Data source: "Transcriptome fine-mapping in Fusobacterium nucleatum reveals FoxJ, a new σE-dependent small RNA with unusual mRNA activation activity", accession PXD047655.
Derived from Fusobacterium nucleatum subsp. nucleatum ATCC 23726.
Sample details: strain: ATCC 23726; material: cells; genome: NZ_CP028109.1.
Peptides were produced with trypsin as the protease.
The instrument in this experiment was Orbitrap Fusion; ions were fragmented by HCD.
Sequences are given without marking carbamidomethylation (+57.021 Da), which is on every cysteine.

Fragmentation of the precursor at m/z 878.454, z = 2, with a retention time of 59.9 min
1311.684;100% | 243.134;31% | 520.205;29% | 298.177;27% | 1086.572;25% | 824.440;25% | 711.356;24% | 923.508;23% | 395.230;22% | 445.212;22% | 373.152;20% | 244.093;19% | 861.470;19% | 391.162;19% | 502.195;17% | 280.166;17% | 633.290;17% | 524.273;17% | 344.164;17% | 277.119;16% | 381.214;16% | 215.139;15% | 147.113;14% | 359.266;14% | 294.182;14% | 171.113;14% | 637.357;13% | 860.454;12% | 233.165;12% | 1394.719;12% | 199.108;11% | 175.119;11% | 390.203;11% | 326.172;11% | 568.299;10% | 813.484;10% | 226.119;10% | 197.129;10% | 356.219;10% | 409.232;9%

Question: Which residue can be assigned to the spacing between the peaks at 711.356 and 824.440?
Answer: The gap comes to 113.084. The residue that fits is leucine or isoleucine (L/I), residue mass 113.084.

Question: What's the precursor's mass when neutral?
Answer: It comes to 1754.893 Da, via (m/z − 1.00728) × 2.

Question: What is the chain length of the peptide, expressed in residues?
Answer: Peptide length = 15 residues.

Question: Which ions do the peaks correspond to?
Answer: 171.113 a(2), 175.119 y(1), 197.129 internal PV, 199.108 b(2), 226.119 internal PQ, 280.166 b(3)-H2O, 298.177 b(3), 344.164 internal PVM(+15.99), 373.152 internal M(+15.99)PQ, 381.214 b(4)-CH4SO, 409.232 y(3), 445.212 b(4), 711.356 y(6), 824.440 y(7), 923.508 y(8), 1086.572 y(9), 1311.684 y(11), 1394.719 y(12)-CH4SO

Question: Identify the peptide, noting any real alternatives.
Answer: TPVM(+15.99)PQYVISQSPHR (90%)

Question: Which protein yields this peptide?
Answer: L-lysine 2,3-aminomutase (kamA, Q8RHX4), residues 340 to 354.